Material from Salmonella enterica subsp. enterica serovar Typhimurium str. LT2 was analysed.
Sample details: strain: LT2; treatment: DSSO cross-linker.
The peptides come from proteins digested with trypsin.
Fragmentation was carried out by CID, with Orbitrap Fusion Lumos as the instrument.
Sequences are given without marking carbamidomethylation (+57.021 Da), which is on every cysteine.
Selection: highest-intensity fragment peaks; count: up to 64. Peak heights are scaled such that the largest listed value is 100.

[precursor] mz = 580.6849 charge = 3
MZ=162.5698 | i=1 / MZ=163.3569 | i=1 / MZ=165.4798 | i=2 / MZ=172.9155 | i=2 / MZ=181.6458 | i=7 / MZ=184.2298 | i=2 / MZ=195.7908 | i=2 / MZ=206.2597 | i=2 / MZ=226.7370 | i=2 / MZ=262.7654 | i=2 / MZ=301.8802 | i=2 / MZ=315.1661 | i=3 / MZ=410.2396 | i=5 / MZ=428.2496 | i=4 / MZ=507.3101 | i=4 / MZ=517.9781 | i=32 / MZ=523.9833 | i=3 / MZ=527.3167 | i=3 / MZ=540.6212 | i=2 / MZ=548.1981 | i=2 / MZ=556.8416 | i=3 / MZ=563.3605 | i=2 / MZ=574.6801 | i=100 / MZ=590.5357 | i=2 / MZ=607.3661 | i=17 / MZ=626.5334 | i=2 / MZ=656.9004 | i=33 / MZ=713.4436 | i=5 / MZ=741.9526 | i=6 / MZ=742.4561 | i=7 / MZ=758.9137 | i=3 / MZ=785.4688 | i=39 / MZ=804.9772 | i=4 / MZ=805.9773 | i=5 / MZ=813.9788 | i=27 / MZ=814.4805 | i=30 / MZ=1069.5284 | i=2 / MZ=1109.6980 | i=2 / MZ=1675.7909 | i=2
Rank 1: IGSGLVTVIVRGDVGAVK
Estimated probability: 90%
Runners-up: none
PTMs: none | Elemental formula: C77H138N22O23 | Error: +1.4 ppm | Order not fixed by the main ion series: I9-K18
Fragment ions: 507.3101 is y10²⁺, 556.8416 is y11²⁺, 607.3661 is y12²⁺, 656.9004 is y13²⁺, 713.4436 is y14²⁺, 741.9526 is y15²⁺, 785.4688 is y16²⁺, 523.9833 is y16³⁺, 813.9788 is y17²⁺, 315.1661 is b4, 428.2496 is b5, 527.3167 is b6, 804.9772 is y17-H2O²⁺, 410.2396 is b5-H2O, 574.6801 is precursor-H2O³⁺, 742.4561 is y15²⁺ iso1, 814.4805 is y17²⁺ iso1